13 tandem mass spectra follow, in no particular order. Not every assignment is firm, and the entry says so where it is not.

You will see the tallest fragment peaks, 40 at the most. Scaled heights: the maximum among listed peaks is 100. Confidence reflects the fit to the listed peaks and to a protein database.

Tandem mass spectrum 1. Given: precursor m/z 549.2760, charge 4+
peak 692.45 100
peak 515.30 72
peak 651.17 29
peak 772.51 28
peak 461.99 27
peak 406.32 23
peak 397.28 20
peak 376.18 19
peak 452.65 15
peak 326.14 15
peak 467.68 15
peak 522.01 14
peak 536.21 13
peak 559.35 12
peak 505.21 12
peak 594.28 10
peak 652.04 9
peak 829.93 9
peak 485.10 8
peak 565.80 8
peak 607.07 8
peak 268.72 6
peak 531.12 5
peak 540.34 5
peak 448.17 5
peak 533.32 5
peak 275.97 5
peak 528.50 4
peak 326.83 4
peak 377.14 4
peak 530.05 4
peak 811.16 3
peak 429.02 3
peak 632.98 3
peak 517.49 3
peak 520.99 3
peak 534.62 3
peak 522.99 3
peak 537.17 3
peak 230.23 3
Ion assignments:
| m/z | ion |
|---|---|
| 692.45 | b_11++ |
| 651.17 | y_3 |
| 772.51 | b_12++ |
| 406.32 | y_4++ |
| 376.18 | y_1 |
| 326.14 | y_3++ |
| 536.21 | y_2 |
| 559.35 | y_8-H2O++ |
| 594.28 | b_9++ |
| 652.04 | y_3 isotope |
| 829.93 | b_13++ |
| 565.80 | b_8++ |
| 268.72 | y_2++ |
| 531.12 | b_3 |
| 377.14 | y_1 isotope |
| 811.16 | y_4 |
| 537.17 | y_2 isotope |
Match: (tmt)-TSIRDPC(cam)AGPVC(cam)DC(cam)K(tmt)
Est. probability: 99%
Explained intensity: 55%
Stretches of unproven order: T1-I3, R4-A8, P10-V11

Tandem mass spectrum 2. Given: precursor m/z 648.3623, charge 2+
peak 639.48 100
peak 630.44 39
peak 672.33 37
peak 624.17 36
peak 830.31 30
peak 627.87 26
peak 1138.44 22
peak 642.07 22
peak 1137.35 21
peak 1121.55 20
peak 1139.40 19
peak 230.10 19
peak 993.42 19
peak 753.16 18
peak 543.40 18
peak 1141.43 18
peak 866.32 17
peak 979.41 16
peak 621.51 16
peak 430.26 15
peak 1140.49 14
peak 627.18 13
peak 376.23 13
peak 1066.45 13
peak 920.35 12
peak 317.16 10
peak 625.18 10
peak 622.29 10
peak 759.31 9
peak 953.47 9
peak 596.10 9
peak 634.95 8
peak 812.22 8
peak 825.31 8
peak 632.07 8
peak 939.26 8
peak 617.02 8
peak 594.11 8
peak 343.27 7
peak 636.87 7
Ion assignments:
| m/z | ion |
|---|---|
| 639.48 | precursor-H2O++ |
| 672.33 | b_4 |
| 624.17 | y_5 |
| 830.31 | b_6 |
| 1121.55 | b_8 |
| 993.42 | b_7 |
| 753.16 | y_6 |
| 543.40 | b_3 |
| 866.32 | y_7 |
| 979.41 | y_8 |
| 430.26 | b_2 |
| 317.16 | b_1 |
| 625.18 | y_5 isotope |
| 759.31 | b_5 |
Match: (tmt)-SLLESAYQR
Est. probability: 99%
Explained intensity: 49%
Stretches of unproven order: none

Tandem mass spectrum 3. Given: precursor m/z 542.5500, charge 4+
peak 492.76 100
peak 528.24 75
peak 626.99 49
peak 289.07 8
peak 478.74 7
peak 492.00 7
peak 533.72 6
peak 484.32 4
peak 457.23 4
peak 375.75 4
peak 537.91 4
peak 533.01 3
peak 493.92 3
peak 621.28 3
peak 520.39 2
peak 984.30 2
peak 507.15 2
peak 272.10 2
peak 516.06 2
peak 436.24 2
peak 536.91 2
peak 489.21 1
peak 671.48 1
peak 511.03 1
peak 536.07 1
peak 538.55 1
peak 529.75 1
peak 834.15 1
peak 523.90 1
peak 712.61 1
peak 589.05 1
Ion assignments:
| m/z | ion |
|---|---|
| 626.99 | b_14+++ |
| 289.07 | y_2 |
| 484.32 | b_2-NH3 |
Match: (tmt)-RDLEIERPILGQNDNR
Est. probability: 90%
Explained intensity: 20%
Stretches of unproven order: R1-D14, N15-R16

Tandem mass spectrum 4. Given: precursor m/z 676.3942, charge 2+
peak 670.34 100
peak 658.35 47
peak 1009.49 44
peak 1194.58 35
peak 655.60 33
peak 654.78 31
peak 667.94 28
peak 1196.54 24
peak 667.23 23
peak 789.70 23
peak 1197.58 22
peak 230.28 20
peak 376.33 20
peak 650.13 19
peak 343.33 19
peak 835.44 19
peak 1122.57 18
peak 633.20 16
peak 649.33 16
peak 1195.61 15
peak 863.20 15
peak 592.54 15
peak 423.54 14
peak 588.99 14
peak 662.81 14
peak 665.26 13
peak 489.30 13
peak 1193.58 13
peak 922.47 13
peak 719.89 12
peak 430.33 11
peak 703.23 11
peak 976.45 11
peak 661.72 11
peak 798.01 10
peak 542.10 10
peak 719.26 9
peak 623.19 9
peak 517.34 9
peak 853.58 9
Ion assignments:
| m/z | ion |
|---|---|
| 1009.49 | y_6 |
| 667.23 | precursor-H2O++ |
| 376.33 | y_1 |
| 343.33 | b_1 |
| 835.44 | y_4 |
| 649.33 | y_3 |
| 489.30 | y_2 or a_3 |
| 922.47 | y_5 |
| 430.33 | b_2 |
| 703.23 | b_4 |
| 976.45 | b_6 |
| 517.34 | b_3 |
Match: (tmt)-LSSWC(cam)LK(tmt)
Est. probability: 99%
Explained intensity: 26%
Stretches of unproven order: C5-L6

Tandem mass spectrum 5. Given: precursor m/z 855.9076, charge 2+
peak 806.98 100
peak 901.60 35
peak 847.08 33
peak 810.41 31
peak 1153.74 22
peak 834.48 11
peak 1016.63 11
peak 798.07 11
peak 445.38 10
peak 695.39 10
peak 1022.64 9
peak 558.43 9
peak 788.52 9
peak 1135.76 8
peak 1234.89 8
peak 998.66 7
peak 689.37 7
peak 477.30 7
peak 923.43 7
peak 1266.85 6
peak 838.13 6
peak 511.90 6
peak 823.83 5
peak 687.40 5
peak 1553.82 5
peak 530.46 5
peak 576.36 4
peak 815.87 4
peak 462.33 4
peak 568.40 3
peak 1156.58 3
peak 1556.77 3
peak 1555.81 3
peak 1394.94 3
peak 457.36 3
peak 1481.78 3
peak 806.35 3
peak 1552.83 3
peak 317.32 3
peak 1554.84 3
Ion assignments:
| m/z | ion |
|---|---|
| 806.98 | precursor-H3PO4++ |
| 901.60 | y_8 |
| 847.08 | precursor-H2O++ |
| 810.41 | b_6 |
| 695.39 | b_5-H2O |
| 788.52 | y_7 |
| 998.66 | y_9 |
| 923.43 | b_7 |
| 687.40 | y_6 |
| 1156.58 | y_11 |
| 1394.94 | y_13 |
| 457.36 | b_3-H3PO4 |
| 317.32 | b_1 |
Match: (tmt)-SAS(ph)ASPLTPC(cam)SAPR
Est. probability: 70%
Lower-ranked matches: (tmt)-S(ph)ASASPLTPC(cam)SAPR, 10%; (tmt)-SASAS(ph)PLTPC(cam)SAPR, 5%

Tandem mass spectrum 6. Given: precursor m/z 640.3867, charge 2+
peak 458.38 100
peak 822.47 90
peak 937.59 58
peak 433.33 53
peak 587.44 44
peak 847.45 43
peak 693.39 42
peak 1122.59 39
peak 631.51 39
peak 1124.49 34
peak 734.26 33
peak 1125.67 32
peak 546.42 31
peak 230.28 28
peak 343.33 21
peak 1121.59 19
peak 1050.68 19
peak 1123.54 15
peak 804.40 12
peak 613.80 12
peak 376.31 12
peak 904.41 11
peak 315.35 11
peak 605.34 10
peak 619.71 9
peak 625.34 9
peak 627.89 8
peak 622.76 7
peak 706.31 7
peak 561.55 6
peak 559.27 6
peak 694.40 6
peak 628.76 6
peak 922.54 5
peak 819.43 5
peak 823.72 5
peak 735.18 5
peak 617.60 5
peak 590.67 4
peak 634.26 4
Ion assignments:
| m/z | ion |
|---|---|
| 458.38 | b_2 |
| 822.47 | y_5 |
| 937.59 | y_6 |
| 433.33 | y_2 |
| 587.44 | b_3 |
| 847.45 | b_5 |
| 693.39 | y_4 |
| 631.51 | precursor-H2O++ |
| 734.26 | b_4 |
| 546.42 | y_3 |
| 343.33 | b_1 |
| 804.40 | y_5-H2O |
| 376.31 | y_1 |
| 904.41 | b_6 |
| 315.35 | a_1 |
| 706.31 | a_4 |
| 559.27 | a_3 |
| 694.40 | y_4 isotope |
| 819.43 | a_5 |
| 735.18 | b_4 isotope |
Match: (tmt)-IDEFIGK(tmt)
Est. probability: 99%
Explained intensity: 69%
Stretches of unproven order: none

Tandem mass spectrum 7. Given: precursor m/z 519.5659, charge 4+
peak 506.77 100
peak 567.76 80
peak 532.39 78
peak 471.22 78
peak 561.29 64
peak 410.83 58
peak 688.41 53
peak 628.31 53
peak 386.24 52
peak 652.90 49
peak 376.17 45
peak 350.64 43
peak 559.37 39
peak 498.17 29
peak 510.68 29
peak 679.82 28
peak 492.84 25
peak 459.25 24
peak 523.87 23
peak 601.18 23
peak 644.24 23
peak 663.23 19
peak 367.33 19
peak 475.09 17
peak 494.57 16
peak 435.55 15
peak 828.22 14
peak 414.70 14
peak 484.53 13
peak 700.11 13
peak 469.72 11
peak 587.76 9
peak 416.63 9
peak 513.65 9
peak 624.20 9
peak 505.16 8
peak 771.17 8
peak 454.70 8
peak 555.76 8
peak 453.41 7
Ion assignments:
| m/z | ion |
|---|---|
| 506.77 | b_9++ |
| 532.39 | y_5++ |
| 471.22 | b_8++ or b_3-NH3 |
| 410.83 | y_3++ or y_7-H2O+++ |
| 688.41 | y_9++ |
| 628.31 | b_11++ |
| 652.90 | y_8++ |
| 376.17 | y_1 |
| 601.18 | b_4 |
| 367.33 | y_2++ |
| 414.70 | b_7++ |
| 453.41 | y_9-H2O+++ |
Match: (tmt)-SGNIVAGIANESK(tmt)K(tmt)
Est. probability: 99%
Explained intensity: 47%
Stretches of unproven order: S1-I4, I8-A9, N10-E11

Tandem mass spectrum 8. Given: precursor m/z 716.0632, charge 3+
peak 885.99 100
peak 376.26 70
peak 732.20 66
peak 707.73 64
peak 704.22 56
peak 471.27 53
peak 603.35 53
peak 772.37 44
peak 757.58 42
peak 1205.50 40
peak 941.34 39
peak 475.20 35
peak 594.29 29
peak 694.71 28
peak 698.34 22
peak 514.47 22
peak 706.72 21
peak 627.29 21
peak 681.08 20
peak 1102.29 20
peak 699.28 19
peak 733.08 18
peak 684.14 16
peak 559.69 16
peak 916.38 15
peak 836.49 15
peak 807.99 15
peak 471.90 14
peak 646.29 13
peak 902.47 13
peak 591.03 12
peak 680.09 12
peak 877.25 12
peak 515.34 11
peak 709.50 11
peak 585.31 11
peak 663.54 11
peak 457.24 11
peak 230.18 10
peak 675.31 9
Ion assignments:
| m/z | ion |
|---|---|
| 885.99 | b_15++ |
| 376.26 | y_1 |
| 732.20 | b_5 |
| 707.73 | y_11++ |
| 471.27 | y_6++ |
| 603.35 | y_3 |
| 772.37 | b_13++ |
| 1205.50 | b_10 |
| 941.34 | y_6 |
| 475.20 | y_2 |
| 594.29 | b_10-H2O++ |
| 698.34 | y_4-H2O |
| 706.72 | b_12-H2O++ |
| 733.08 | b_5 isotope |
| 559.69 | b_9++ |
| 916.38 | b_7 |
| 836.49 | b_14++ |
| 807.99 | y_13++ |
| 585.31 | y_3-H2O |
| 457.24 | y_2-H2O |
Match: (tmt)-SSQSLPSDSSPQLQVK(tmt)
Est. probability: 99%
Explained intensity: 66%
Stretches of unproven order: S1-Q3, S4-L5, P6-S7, D8-S9, P11-L13

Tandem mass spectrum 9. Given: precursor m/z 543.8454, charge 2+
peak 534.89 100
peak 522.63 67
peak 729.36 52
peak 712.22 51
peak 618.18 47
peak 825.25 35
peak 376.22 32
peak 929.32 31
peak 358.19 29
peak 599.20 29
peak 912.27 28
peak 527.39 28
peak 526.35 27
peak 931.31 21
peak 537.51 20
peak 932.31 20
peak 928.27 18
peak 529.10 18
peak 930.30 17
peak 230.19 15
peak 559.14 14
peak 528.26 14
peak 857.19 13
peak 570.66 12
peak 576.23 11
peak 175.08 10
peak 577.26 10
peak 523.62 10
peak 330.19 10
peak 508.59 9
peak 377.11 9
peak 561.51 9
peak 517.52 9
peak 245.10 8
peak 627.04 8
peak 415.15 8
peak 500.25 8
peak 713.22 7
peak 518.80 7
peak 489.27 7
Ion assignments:
| m/z | ion |
|---|---|
| 534.89 | precursor-H2O++ |
| 729.36 | y_7 |
| 712.22 | b_5 |
| 825.25 | b_6 |
| 358.19 | b_1 |
| 599.20 | b_4 |
| 912.27 | b_7 |
| 559.14 | y_5 |
| 175.08 | y_1 |
| 330.19 | a_1 |
| 415.15 | b_2 |
| 500.25 | a_3 |
| 713.22 | b_5 isotope |
Match: (tmt)-QGIALLSR
Est. probability: 99%
Explained intensity: 43%
Stretches of unproven order: none

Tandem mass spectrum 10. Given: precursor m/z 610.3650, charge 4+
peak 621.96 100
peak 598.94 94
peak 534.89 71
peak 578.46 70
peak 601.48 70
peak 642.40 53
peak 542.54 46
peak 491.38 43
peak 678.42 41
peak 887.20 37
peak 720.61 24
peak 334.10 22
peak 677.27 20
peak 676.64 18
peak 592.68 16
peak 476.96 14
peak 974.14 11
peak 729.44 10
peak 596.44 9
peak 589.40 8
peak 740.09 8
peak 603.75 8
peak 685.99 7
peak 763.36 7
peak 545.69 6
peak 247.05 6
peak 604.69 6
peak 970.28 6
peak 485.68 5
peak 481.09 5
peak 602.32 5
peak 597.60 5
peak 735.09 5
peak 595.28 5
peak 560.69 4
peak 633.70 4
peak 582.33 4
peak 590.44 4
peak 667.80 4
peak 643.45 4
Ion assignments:
| m/z | ion |
|---|---|
| 621.96 | y_10++ |
| 598.94 | b_9++ |
| 534.89 | y_8++ |
| 578.46 | y_9++ |
| 642.40 | b_10++ |
| 542.54 | b_8++ |
| 491.38 | y_7++ |
| 678.42 | y_11++ |
| 720.61 | b_12-H2O++ |
| 729.44 | b_12++ |
| 685.99 | b_11++ |
| 763.36 | y_13++ |
| 735.09 | y_12++ |
Match: (tmt)-LVEQLTGLISSSPGPPTRK(tmt)
Est. probability: 99%
Explained intensity: 65%
Stretches of unproven order: L1-T6, P13-K19

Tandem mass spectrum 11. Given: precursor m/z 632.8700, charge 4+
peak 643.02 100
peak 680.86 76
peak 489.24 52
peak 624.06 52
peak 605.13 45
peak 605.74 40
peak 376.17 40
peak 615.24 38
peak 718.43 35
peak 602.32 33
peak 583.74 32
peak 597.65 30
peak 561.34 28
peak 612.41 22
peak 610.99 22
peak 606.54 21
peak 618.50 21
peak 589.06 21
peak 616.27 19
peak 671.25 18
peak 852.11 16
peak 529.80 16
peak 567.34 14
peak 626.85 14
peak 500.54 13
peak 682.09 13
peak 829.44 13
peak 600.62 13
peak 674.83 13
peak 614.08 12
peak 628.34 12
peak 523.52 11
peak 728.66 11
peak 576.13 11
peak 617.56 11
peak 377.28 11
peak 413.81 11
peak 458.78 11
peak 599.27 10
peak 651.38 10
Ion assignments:
| m/z | ion |
|---|---|
| 643.02 | b_16+++ |
| 680.86 | b_17+++ |
| 489.24 | y_2 |
| 376.17 | y_1 |
| 718.43 | b_18+++ |
| 602.32 | y_3 |
| 583.74 | b_9++ |
| 671.25 | b_4-H2O |
| 852.11 | y_14++ |
| 829.44 | y_5 |
| 628.34 | precursor-H2O++++ |
| 377.28 | y_1 isotope |
| 413.81 | b_5++ |
Match: (tmt)-DSEQHGGLIPVHSLNLLLK(tmt)
Est. probability: 99%
Explained intensity: 45%
Stretches of unproven order: D1-H5, G6-I9, P10-L14, N15-L16

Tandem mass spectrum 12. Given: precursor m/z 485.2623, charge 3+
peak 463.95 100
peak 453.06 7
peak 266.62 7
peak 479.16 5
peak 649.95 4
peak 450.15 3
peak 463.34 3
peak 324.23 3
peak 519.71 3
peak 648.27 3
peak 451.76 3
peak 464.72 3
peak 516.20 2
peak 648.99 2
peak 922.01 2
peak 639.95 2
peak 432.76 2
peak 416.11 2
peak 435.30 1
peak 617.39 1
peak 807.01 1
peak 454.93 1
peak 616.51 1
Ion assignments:
| m/z | ion |
|---|---|
| 519.71 | y_6++ |
| 451.76 | b_4++ |
| 516.20 | b_5++ |
Match: (tmt)-ADK(tmt)EEM(ox)TR
Est. probability: 90%
Explained intensity: 5%
Stretches of unproven order: A1-D2, K3-E4, M6-R8

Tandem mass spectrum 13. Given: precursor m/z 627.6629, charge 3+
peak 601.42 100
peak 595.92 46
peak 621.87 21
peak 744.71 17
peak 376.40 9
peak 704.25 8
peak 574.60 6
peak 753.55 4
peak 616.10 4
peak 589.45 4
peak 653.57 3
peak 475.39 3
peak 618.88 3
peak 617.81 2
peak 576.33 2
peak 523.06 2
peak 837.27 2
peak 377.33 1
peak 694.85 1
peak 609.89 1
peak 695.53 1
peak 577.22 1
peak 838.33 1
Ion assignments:
| m/z | ion |
|---|---|
| 621.87 | precursor-H2O+++ |
| 744.71 | b_13-H2O++ or b_13-NH3++ |
| 376.40 | y_1 |
| 753.55 | b_13++ |
| 589.45 | b_9++ |
| 653.57 | b_11++ |
| 475.39 | y_2 |
| 617.81 | b_10++ |
| 576.33 | y_3 |
| 377.33 | y_1 isotope |
| 577.22 | y_3 isotope |
Match: (tmt)-GEGYSNPNEGATVK(tmt)
Est. probability: 90%
Explained intensity: 28%
Stretches of unproven order: G1-E9

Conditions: The sample analysed here came from Mus musculus. Digest: trypsin. Which fragmentation method? CID. Fragment masses are of low resolution, good to about 0.5 m/z.